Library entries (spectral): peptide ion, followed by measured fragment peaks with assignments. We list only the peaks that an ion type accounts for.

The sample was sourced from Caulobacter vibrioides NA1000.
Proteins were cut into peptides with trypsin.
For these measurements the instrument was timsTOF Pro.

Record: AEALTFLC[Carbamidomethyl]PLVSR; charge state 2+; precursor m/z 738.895
731.387|100 y6
1092.585|83 y9
571.356|79 y5
991.538|52 y8
844.468|46 y7
272.121|45 b3
486.252|28 b5
633.319|21 b6
357.210|19 a4
728.385|15 b7-H2O
201.087|13 b2
262.146|11 y2
385.209|11 b4
468.244|10 b5-H2O
474.301|7 y4
361.220|6 y3
714.351|6 y6-NH3
421.189|6 internal-FLC[Carbamidomethyl]
Reliability: near certain

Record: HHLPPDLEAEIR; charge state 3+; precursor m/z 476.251
488.281|100 y4
617.323|79 y5
417.243|33 y3
288.202|30 y2
388.209|29 b3
275.122|22 b2
Reliability: near certain

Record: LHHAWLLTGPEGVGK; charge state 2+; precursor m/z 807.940
1614.873|100 prec
1364.724|29 y13
459.246|16 b4
857.473|14 y9
388.212|7 b3
1156.624|6 y11
1227.682|5 y12
586.319|5 y6
251.151|4 b2
744.390|4 y8
360.222|4 y4
656.849|4 b12²⁺
751.398|4 y14²⁺
643.339|3 y7
395.184|3 internal-HAW
370.198|3 b3-H2O
645.323|3 b5
Reliability: near certain

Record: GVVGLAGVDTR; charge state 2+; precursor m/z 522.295
788.423|100 y8
618.319|95 y6
547.282|67 y5
276.165|27 y2
887.490|21 y9
731.409|9 y7
398.275|8 a5
313.183|7 b4
490.259|7 y4
714.373|6 y7-NH3
530.258|5 y5-NH3
391.191|4 y3
374.166|4 y3-NH3
771.393|3 y8-NH3
600.302|3 y6-H2O
426.271|3 b5
259.138|2 y2-NH3
Reliability: near certain

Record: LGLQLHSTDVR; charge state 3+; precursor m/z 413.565
577.293|100 y5
714.359|74 y6
827.436|62 y7
274.186|60 y2
490.257|17 y4
357.679|16 y6²⁺
299.172|13 internal-GLQ
469.742|9 y8-NH3²⁺
563.304|7 y10²⁺
403.182|7 internal-STDV
560.264|7 y5-NH3
955.489|6 y8
441.173|6 internal-HSTD
395.226|5 b4-NH3
Reliability: near certain